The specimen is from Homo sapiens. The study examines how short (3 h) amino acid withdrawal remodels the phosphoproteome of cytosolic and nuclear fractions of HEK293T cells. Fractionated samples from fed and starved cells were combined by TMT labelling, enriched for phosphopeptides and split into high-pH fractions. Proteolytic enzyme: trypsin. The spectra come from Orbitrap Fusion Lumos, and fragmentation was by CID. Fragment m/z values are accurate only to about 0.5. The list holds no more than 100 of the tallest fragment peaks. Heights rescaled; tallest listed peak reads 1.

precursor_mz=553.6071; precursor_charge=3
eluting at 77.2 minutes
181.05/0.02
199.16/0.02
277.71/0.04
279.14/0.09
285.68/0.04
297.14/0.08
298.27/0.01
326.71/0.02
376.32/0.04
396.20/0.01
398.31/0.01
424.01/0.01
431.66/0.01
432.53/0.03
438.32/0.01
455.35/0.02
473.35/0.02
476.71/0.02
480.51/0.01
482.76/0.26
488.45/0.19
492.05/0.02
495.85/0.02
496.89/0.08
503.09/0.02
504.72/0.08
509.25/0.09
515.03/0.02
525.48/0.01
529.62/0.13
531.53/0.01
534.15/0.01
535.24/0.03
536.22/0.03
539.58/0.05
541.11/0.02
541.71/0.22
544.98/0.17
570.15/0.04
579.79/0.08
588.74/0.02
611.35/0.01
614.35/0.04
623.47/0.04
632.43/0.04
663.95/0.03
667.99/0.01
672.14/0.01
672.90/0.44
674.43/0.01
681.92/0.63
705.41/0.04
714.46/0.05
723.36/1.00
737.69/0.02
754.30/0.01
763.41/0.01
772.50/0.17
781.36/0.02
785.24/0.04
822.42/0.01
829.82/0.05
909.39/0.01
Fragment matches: 277.71: b3-H3PO4(2+), 279.14: y2-H2O, 297.14: y2, 570.15: y5, 579.79: b8-H2O(2+), 588.74: b8(2+), 632.43: b9(2+), 672.90: b10-H2O(2+), 681.92: b10(2+), 723.36: b11-H3PO4(2+), 772.50: b11(2+)
Best match: [+229.1629]-RVS[+79.9663]PLNLSSVT[+79.9663]P, probability 0.70; else [+229.1629]-RVS[+79.9663]PLNLSS[+79.9663]VTP, probability 0.15; else [+229.1629]-RVS[+79.9663]PLNLS[+79.9663]SVTP, probability 0.10
Positional isomers that this scan does not fully resolve.
Protein's organism: Homo sapiens; Measured neutral mass: 1657.799 Da